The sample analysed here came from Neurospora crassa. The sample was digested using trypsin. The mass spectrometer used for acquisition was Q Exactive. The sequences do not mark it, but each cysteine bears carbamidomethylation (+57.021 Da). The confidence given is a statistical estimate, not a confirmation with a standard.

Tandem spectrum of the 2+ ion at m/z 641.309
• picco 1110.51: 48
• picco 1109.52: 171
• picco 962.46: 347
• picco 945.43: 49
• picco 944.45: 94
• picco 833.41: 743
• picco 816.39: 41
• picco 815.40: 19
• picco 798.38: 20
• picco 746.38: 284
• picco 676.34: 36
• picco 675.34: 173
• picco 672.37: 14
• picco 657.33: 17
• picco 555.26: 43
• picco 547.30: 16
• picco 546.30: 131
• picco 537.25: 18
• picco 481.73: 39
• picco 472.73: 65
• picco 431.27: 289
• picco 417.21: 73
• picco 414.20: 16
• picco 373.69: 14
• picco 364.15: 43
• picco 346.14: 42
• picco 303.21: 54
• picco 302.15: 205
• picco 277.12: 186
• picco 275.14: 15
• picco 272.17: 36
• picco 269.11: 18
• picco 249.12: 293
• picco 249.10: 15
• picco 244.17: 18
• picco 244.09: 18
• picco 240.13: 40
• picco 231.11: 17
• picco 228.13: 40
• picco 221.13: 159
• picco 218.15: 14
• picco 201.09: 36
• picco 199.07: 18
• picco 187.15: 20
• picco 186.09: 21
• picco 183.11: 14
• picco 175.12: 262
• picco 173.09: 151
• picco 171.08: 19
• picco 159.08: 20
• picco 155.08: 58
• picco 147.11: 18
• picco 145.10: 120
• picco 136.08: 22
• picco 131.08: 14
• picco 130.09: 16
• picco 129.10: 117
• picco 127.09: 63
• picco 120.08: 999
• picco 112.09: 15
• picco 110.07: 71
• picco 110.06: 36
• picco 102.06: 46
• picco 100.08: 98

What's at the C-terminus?
Arginine [R].

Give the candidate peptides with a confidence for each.
* ATFESAEDQKR 99%

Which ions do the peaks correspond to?
175.12: y1 | 303.21: y2 | 431.27: y3 | 546.30: y4 | 675.34: y5 | 746.38: y6 | 373.69: y6^2+ | 833.41: y7 | 417.21: y7^2+ | 962.46: y8 | 481.73: y8^2+ | 1109.52: y9 | 555.26: y9^2+ | 173.09: b2 | 657.33: y5-H2O | 815.40: y7-H2O | 816.39: y7-NH3 | 944.45: y8-H2O | 945.43: y8-NH3 | 472.73: y8-H2O^2+ | 155.08: b2-H2O | 302.15: b3-H2O | 145.10: a2 | 131.08: SA-CO internal | 159.08: SA internal | 201.09: AE internal | 221.13: TF-CO internal | 231.11: TF-H2O internal | 244.09: DQ internal | 249.12: TF internal | 277.12: FE internal | 346.14: FES-H2O internal | 364.15: FES internal | 102.06: imm E | 112.09: imm R-NH3 | 120.08: imm F

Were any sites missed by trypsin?
After K10; 1 in total.

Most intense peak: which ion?
What appears at m/z 120.08 is imm F, namely the immonium ion of phenylalanine.

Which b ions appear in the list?
b2.

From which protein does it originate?
Saccharopine dehydrogenase [NADP(+), L-glutamate-forming] (NCU03748, F5HDY3), residues 305 to 315.